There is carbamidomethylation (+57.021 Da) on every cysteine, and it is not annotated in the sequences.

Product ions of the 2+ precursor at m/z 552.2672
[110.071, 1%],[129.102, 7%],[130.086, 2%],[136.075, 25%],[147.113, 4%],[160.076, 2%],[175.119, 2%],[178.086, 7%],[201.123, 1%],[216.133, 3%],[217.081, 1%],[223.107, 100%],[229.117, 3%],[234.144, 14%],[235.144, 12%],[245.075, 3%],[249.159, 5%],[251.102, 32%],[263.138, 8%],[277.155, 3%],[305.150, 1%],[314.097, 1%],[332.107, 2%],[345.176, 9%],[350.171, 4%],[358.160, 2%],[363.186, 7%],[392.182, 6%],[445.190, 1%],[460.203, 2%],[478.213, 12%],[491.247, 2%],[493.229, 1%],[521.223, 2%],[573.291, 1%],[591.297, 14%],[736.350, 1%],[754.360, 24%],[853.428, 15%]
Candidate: SYVYLDESK (prob. 99%)
Mods: none
Theoretical neutral mass: 1102.5183 Da
Matched intensity: 96%
Cleavages seen: 7 of 8
Neutral mass: 1102.520 Da
Residues the ladder does not order: S1-Y2
Labelled peaks:
y1-H2O: 129.102
y1-NH3: 130.086
imm. Y: 136.075
y1: 147.113
internal LD-CO: 201.123
y2-H2O: 216.133
internal ES: 217.081
a2: 223.107
internal LD: 229.117
y2: 234.144
internal YV-CO: 235.144
internal DE: 245.075
internal YL-CO: 249.159
b2: 251.102
internal YV: 263.138
internal YL: 277.155
internal DES-H2O: 314.097
internal DES: 332.107
y3-H2O: 345.176
b3: 350.171
internal LDE: 358.160
y3: 363.186
internal YLD: 392.182
internal LDES: 445.190
y4-H2O: 460.203
y4: 478.213
internal VYLD: 491.247
internal YLDE: 521.223
y5-H2O: 573.291
y5: 591.297
y6-H2O: 736.350
y6: 754.360
y7: 853.428

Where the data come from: The digesting enzyme was trypsin. Precursors were fragmented using HCD; instrument: Q Exactive.